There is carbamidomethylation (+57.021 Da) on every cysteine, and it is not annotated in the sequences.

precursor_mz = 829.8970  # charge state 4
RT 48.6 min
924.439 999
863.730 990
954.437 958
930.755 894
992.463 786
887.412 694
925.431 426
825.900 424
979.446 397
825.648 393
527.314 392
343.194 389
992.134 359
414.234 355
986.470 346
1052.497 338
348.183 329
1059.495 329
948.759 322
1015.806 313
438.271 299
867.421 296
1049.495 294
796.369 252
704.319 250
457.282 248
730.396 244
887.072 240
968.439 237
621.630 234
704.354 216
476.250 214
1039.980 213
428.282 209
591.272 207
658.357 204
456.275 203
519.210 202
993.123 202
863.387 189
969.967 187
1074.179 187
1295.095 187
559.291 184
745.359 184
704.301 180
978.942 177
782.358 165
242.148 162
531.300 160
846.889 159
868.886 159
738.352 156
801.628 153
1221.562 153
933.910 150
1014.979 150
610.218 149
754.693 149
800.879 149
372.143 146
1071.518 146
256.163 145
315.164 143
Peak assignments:
- 256.163: AIA internal
- 343.194: b4
- 348.183: y3
- 428.282: a5
- 438.271: b5-18
- 456.275: b5
- 476.250: y4
- 527.314: b6
- 591.272: y5
- 658.357: b7
- 704.354: y6
- 825.648: precursor-17(4+)
- 825.900: precursor-17(4+) isotope
- 863.387: y24(3+)
- 867.421: y7
- 887.072: y25(3+)
- 887.412: b18-18(2+)
- 924.439: y8
- 930.755: y26(3+)
- 954.437: y27(3+)
- 992.134: y28(3+)
- 992.463: y28(3+) isotope
- 1014.979: b21-18(2+)
- 1015.806: y29(3+)
- 1049.495: y30(3+)
- 1052.497: y9
- 1059.495: b22(2+)
ID: VATAIAMAFDNAALHGTNAPSAFQGYLDQSNK + a sodium ion in place of a proton (+21.982 Da) (site open) - low

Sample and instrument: Sample: Mycobacterium phage Bxb1. Experimental condition: material: purified phage particles; extract: SDS lysate, S-trap tryptic digest. Digest: trypsin. The instrument in this experiment was timsTOF Pro 2.